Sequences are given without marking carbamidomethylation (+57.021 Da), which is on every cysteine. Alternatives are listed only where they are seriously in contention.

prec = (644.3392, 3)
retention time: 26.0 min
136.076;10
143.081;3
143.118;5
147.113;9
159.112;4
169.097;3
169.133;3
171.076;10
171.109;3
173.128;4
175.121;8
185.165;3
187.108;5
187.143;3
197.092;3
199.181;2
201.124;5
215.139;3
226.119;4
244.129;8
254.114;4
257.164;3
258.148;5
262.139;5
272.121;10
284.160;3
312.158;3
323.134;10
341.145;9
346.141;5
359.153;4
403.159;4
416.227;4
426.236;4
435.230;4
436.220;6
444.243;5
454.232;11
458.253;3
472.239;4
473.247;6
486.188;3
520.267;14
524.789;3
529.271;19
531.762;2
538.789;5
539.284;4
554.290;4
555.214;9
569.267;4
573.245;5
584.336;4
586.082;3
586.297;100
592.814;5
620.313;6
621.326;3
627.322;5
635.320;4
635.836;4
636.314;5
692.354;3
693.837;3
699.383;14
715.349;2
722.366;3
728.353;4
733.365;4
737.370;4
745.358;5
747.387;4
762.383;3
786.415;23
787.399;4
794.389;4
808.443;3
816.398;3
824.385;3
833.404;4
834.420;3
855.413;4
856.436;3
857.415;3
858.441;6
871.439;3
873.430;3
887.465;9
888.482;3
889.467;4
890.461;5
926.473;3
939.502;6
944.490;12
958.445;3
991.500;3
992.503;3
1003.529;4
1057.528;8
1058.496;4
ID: [Formyl]-RPEKVIGMHYFSPVDK - 0.25; else RPEK[Formyl]VIGMHYFSPVDK - 0.05
These differ only in where the modification sits.
Observed mass: 1929.996 Da
Identified fragments, taking the likeliest candidate:
- 136.076: Imm-Y
- 147.113: y1
- 244.129: y2-H2O
- 262.139: y2
- 458.253: y4
- 538.789: b9^2
- 539.284: b4
- 620.313: b10^2
- 621.326: b5-NH3
- 692.354: y6
- 693.837: b11^2
- 728.353: b12-H2O^2
- 737.370: b12^2
- 816.398: y14-H2O^2
- 855.413: y7
- 939.502: b8
- 992.503: y8

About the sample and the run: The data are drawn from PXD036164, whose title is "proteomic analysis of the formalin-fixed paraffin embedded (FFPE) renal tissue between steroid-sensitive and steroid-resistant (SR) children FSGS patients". The specimen is from Homo sapiens. Sample conditions: material: kidney biopsy, formalin-fixed paraffin-embedded; clinical group: focal segmental glomerulosclerosis (children). The protease here was trypsin. Acquisition details: instrument Q Exactive HF, fragmentation HCD.